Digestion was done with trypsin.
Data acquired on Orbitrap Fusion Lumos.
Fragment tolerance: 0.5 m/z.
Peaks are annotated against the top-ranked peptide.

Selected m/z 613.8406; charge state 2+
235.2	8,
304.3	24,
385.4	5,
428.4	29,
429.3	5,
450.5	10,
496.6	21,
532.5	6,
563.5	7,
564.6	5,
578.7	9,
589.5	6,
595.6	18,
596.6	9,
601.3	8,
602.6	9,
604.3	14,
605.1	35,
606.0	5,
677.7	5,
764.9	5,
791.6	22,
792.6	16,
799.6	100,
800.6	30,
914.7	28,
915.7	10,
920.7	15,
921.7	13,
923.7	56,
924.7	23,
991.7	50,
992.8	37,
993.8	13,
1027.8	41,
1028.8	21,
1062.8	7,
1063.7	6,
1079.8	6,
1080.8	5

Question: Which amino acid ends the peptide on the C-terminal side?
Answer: Arginine, written R.

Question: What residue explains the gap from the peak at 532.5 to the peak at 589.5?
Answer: gap=57.0; residue=glycine (G); residue mass=57.0

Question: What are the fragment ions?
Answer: 304.3 [y2+ +ER], 532.5 [y4+ +LD], 589.5 [y5+ +G], 799.6 [y7+ +PL], 914.7 [y8+ +D], 1027.8 [y9+ +L], 578.7 [y10++ +K], 428.4 [b4+], 923.7 [b9+], 677.7 [b7-H2O+], 791.6 [b8-NH3+], 605.1 [precursor-H2O++], 429.3 [b4+ isotope], 800.6 [y7+ isotope], 915.7 [y8+ isotope], 924.7 [b9+ isotope], 1028.8 [y9+ isotope]

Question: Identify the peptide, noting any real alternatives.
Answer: AKLDPLGLDER (prob. 99%)

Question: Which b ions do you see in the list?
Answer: b4 and b9.

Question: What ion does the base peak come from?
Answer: m/z 799.6, ion y7+, the last 7 residues (PLGLDER), charge 1+.

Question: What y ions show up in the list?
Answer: y2, y4, y5, y7, y8, y9 and y10.

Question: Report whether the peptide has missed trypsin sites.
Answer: Total missed: 1 (after K2).